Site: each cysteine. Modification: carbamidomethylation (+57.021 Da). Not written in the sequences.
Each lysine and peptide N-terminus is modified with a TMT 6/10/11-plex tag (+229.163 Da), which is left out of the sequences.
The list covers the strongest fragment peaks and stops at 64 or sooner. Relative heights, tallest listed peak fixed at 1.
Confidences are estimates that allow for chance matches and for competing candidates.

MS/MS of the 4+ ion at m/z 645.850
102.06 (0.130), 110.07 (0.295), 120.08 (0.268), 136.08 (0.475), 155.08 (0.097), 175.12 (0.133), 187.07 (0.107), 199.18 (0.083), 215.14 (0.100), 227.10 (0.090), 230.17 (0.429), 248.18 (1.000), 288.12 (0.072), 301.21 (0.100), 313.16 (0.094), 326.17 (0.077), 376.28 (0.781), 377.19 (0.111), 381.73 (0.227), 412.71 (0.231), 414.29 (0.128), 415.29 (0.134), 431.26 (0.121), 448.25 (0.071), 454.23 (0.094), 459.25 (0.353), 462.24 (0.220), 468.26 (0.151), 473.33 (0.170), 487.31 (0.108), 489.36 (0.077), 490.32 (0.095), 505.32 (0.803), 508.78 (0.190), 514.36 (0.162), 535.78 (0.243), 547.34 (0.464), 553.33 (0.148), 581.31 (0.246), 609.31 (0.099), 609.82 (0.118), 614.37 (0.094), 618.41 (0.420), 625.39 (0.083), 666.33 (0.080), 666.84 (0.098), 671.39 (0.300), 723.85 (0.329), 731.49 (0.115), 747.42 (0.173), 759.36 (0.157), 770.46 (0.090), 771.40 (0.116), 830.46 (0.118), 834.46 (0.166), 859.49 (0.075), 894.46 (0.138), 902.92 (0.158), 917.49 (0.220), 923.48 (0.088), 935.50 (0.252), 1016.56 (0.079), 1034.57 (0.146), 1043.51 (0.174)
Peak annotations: y1 (376.28), y2 (490.32), y3 (547.34), y5 (747.42), y6 (894.46), y9++ (581.31), y10++ (609.82), y12++ (666.84), b2 (414.29), b4 (614.37), b5 (671.39), b6 (834.46), b7 (935.50), b8 (1034.57), y6-CH4SO (830.46), b7-H2O (917.49), b8-H2O (1016.56), E immonium (102.06), Y immonium (136.08), cleaved tag (230.17)
Candidates, best first:
1) LAEAGYTVITGGGPGIM[Oxidation]EAGNK: almost certain, 99%
Formula: C107[13C]8H188N26[15N]2O36S
Calculated mass: 2579.3671 Da
Share of listed intensity explained: 36%
Precursor neutral mass: 2579.371 Da

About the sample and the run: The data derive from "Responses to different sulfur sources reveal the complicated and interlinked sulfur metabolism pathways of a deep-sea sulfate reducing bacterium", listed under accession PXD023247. Derived from Oceanidesulfovibrio marinus. Sample details: run type: fraction series; strain: CS1; material: cells. The sample was digested using trypsin. The instrument was Q Exactive Plus, and the fragmentation method was HCD.